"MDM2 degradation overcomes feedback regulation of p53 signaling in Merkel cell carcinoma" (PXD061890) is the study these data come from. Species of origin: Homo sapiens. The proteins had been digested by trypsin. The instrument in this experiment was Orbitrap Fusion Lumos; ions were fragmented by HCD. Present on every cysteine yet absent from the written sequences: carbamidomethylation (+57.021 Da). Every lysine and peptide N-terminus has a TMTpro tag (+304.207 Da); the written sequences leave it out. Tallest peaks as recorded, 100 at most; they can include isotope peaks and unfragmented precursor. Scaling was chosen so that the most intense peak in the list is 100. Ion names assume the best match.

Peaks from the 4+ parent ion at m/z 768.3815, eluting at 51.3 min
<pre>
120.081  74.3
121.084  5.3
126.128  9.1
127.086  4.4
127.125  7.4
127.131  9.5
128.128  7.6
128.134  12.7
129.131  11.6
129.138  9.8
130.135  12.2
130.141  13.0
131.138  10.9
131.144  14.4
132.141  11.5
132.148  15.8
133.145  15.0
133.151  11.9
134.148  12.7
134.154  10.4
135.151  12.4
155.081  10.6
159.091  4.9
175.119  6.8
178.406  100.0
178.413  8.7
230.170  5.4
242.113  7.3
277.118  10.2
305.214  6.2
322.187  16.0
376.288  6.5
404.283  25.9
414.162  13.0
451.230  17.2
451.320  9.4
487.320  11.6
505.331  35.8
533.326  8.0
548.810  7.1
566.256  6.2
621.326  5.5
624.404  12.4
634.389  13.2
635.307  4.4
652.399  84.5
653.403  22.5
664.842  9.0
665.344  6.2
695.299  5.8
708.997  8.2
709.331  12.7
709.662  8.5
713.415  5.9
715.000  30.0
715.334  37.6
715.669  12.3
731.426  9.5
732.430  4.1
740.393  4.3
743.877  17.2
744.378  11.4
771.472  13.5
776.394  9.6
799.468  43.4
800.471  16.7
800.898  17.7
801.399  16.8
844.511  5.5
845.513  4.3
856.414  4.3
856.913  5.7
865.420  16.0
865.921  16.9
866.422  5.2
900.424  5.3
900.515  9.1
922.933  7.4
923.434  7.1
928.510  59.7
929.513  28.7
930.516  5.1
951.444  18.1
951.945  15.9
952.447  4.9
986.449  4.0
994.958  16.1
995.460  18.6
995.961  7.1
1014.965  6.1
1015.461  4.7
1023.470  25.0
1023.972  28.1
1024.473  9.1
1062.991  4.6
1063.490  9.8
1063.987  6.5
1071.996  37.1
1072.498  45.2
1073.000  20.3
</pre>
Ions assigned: immonium F = 120.081, immonium F 13C = 121.084, reporter ion = 126.128, internal-PG-CO = 127.086, reporter ion = 127.125, reporter ion = 127.131, reporter ion = 128.128, reporter ion = 128.134, reporter ion = 129.131, reporter ion = 129.138, reporter ion = 130.135, reporter ion = 130.141, reporter ion = 131.138, reporter ion = 131.144, reporter ion = 132.141, reporter ion = 132.148, reporter ion = 133.145, reporter ion = 133.151, reporter ion = 134.148, reporter ion = 134.154, reporter ion = 135.151, internal-PG = 155.081, y1 = 175.119, internal-PGS = 242.113, internal-FE = 277.118, tag ion = 305.214, y2 = 322.187, a1 = 376.288, b1 = 404.283, internal-PGSGD = 414.162, y3 = 451.230, b2-H2O = 487.320, b2 = 505.331, y4 = 566.256, y7++ = 621.326, a3 = 624.404, b3-H2O = 634.389, b3 = 652.399, b3 13C = 653.403, y8++ = 664.842, y8++ 13C = 665.344, y5 = 695.299, y17+++ = 715.000, y17+++ 13C = 715.334, y17+++ 13C2 = 715.669, y10++ = 743.877, y10++ 13C = 744.378, a4 = 771.472, b4 = 799.468, b4 13C = 800.471, y11++ = 800.898, y11++ 13C = 801.399, y12-H2O++ = 856.414, y12-NH3++ = 856.913, y12++ = 865.420, y12++ 13C = 865.921, y12++ 13C2 = 866.422, a5 = 900.515, y13++ = 922.933, y13++ 13C = 923.434, b5 = 928.510, b5 13C = 929.513, b5 13C2 = 930.516, y14++ = 951.444, y14++ 13C = 951.945, y14++ 13C2 = 952.447, y15-NH3++ = 986.449, y15++ = 994.958, y15++ 13C = 995.460, y15++ 13C2 = 995.961, y16-NH3++ = 1014.965, y16-NH3++ 13C = 1015.461, y16++ = 1023.470, y16++ 13C = 1023.972, y16++ 13C2 = 1024.473, y17-H2O++ = 1062.991, y17-NH3++ = 1063.490, y17-NH3++ 13C = 1063.987, y17++ = 1071.996, y17++ 13C = 1072.498, y17++ 13C2 = 1073.000
Best hit: VTFFEPGSGDENGTSNKEDEFR
Est. probability: 99%
PTMs: only the fixed ones
Chemical formula: C121[13C]14H202N30[15N]4O47
Calculated monoisotopic mass: 3069.4813 Da
Error: +5.1 ppm
Share of listed intensity explained: 85%
Cleavages seen: 19 of 21
Taxon: Homo sapiens
Measured neutral mass: 3069.497 Da
Stretches of unproven order: G13-T14, N16-K17